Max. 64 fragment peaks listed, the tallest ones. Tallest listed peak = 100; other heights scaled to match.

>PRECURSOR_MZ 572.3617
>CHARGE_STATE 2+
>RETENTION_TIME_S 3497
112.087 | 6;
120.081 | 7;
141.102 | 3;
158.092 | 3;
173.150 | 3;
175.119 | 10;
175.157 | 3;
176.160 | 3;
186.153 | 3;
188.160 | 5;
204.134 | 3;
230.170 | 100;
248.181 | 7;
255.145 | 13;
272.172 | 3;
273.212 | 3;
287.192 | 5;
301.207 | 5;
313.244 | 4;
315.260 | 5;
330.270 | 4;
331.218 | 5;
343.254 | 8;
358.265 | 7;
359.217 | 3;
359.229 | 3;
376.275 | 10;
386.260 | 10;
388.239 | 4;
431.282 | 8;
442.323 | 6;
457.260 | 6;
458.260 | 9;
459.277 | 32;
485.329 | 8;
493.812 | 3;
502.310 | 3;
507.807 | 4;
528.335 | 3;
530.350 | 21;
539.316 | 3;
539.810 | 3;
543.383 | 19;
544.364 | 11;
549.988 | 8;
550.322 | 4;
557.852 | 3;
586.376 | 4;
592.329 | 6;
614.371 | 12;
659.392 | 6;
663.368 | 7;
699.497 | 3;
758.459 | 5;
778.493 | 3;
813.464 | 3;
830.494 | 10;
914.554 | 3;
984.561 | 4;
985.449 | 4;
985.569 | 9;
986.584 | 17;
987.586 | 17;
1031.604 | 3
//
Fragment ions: 376.275 (y1+ +K(+229.16)), 530.350 (y3+ +PG), 659.392 (y4+ +E), 758.459 (y5+ +V), 287.192 (b1+ +(+229.16)-G), 386.260 (b2+ +V), 485.329 (b3+ +V), 614.371 (b4+ +E), 358.265 (a2+), 586.376 (a4+), 230.170 (tag ion)
Proposed sequence: (+229.16)-GVVEPGK(+229.16)
ID confidence: 99%
Modifications: a TMT 6/10/11-plex tag on the N-terminus and a TMT 6/10/11-plex tag on K7
Molecular formula: C46[13C]8H92N10[15N]2O14
Share of listed intensity explained: 36%
Bond coverage: 5 of 6
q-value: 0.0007
Precursor neutral mass: 1142.709 Da

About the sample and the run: Origin (species): Synechococcus elongatus PCC 7942 = FACHB-805. Digestion was done with trypsin. Instrument: Orbitrap Fusion Lumos; fragmentation: HCD.